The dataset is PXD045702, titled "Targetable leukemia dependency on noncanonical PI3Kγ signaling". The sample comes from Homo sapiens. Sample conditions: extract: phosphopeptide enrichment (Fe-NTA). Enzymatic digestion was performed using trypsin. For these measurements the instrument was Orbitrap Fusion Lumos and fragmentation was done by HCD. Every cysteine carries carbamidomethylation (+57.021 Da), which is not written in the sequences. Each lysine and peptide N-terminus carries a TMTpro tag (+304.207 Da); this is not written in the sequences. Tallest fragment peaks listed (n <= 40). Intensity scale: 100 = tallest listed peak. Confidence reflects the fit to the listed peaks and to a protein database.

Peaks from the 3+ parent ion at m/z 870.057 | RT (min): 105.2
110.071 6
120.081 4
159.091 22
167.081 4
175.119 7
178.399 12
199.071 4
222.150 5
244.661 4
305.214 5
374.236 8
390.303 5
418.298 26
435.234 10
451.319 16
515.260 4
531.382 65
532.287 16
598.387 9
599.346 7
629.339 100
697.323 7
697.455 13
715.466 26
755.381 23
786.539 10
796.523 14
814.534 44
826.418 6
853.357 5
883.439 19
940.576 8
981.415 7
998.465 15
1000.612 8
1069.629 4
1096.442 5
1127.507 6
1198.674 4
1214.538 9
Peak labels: y1 +R at 175.119, y3 +PY at 435.234, y4 +P at 532.287, y5 +P at 629.339, y7 +GS(ph) at 853.357, y9 +GA at 981.415, y10 +D at 1096.442, b1 +L at 418.298, b2 +L at 531.382, b4 +PS at 715.466, b5 +V at 814.534, b6 +W at 1000.612, y4-NH3 at 515.260, y7-H3PO4 at 755.381, y8-H3PO4 at 826.418, y9-H3PO4 at 883.439, y10-H3PO4 at 998.465, y11-H3PO4 at 1127.507, y12-H3PO4 at 1214.538, b4-H2O at 697.455, b5-H2O at 796.523, b7-H3PO4 at 1069.629, b8-H3PO4 at 1198.674, a1 at 390.303, a5 at 786.539, Imm-W at 159.091, intact tag at 305.214
Possible peptides:
1) LLPSVWS(ph)ESEDGAGS(ph)PPPYR (confidence 85%)
Mods: phosphorylation on S7 and phosphorylation on S15 | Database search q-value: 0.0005 | Taxon: Homo sapiens | Observed mass: 2607.149 Da